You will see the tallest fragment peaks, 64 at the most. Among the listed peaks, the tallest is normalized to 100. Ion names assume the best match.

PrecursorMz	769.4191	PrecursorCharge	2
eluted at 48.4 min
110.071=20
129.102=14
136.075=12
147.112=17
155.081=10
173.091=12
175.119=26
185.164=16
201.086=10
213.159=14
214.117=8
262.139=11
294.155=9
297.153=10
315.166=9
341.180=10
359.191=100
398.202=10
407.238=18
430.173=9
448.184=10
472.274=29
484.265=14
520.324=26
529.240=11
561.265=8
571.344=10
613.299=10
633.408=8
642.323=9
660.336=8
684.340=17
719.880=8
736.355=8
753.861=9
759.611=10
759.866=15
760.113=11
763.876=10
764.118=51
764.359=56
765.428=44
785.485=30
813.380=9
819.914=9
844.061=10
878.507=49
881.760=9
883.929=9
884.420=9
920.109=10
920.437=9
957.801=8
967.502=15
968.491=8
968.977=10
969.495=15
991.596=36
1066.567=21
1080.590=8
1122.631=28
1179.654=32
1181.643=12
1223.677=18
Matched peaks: 359.191 = y3, 878.507 = y8, 765.428 = y7, 991.596 = y9, 1179.654 = b12, 472.274 = y4, 1122.631 = y10, 1066.567 = b11, 110.071 = immonium H, 407.238 = int IGHV, 1223.677 = y11, 147.112 = y1, 185.164 = int VL-CO, 967.502 = b10, 129.102 = a2, 213.159 = int VL, 529.240 = b6-H2O, 262.139 = y2, 297.153 = b4-H2O, 571.344 = y5, 341.180 = y3-H2O, 398.202 = b5-H2O, 294.155 = int GHV, 315.166 = b4, 642.323 = b7-H2O, 660.336 = b7, 719.880 = y14^2, 214.117 = b3
Rank 1: VGGTTMIIGHVLPDK
Conf.: 99%
PTMs: none
Calculated monoisotopic mass: 1536.8334 Da
Precursor mass error: -6.3 ppm
Explained intensity: 54%
Cleavages seen: 12 of 14
Source protein: Dihydropyrimidinase-related protein 5 (DPYSL5, Q9BPU6)
Protein positions: 91-105
Species: Homo sapiens
Precursor neutral mass: 1536.824 Da

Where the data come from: Species: Homo sapiens. Precursors were fragmented using HCD.